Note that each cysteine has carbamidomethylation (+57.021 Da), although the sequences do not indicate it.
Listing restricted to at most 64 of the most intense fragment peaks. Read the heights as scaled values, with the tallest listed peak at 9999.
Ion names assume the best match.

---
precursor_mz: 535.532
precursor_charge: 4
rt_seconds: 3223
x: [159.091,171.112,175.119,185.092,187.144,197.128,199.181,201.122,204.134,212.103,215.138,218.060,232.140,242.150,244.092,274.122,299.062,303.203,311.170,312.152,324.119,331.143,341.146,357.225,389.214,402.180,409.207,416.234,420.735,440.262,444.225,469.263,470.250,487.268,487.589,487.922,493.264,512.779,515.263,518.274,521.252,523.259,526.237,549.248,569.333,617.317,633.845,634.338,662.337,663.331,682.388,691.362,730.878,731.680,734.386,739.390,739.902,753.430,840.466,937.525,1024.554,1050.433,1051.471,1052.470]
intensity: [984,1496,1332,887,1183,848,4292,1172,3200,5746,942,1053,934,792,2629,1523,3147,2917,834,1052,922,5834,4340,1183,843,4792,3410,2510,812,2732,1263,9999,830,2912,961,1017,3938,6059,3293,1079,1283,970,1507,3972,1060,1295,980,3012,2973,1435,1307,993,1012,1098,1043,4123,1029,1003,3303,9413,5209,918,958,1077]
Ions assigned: 171.112 is internal GI, 185.092 is internal SP, 201.122 is internal LS, 204.134 is y2, 212.103 is internal PN, 218.060 is internal CG, 242.150 is internal GIA, 244.092 is internal NE, 274.122 is b2, 303.203 is y3, 331.143 is b3, 341.146 is internal PNE, 402.180 is internal CGIA, 416.234 is a4, 420.735 is y7²⁺, 440.262 is y4, 444.225 is b4, 469.263 is y8²⁺, 487.268 is a5, 493.264 is y13³⁺, 512.779 is y9²⁺, 515.263 is b5, 569.333 is y10²⁺, 633.845 is y11²⁺, 634.338 is a6, 662.337 is b6, 682.388 is y5, 730.878 is y13-NH3²⁺, 739.390 is y13²⁺, 753.430 is y6, 840.466 is y7, 937.525 is y8, 1024.554 is y9
Leading candidate: ICGIAFPNELSPSAK[+114.0429]HVGK
Estimated confidence: very strong, 99%
Modifications: a diglycine remnant of ubiquitin on K15
Protein match: Immunoglobulin superfamily member 6 (Igsf6, P0C6B7)
Residues: 117-135
Organism: Mus musculus
Cleavage: one end was not made by the enzyme
Order taken from the database: I1-C2, P7-N8, G18-K19

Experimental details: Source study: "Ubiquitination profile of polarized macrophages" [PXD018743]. The sample is from Mus musculus. Conditions of this sample: material: macrophages; treatment: lipopolysaccharide; extract: K-ε-GG ubiquitin remnant peptide enrichment. Digestion: trypsin. Run on Q Exactive, fragmented with HCD.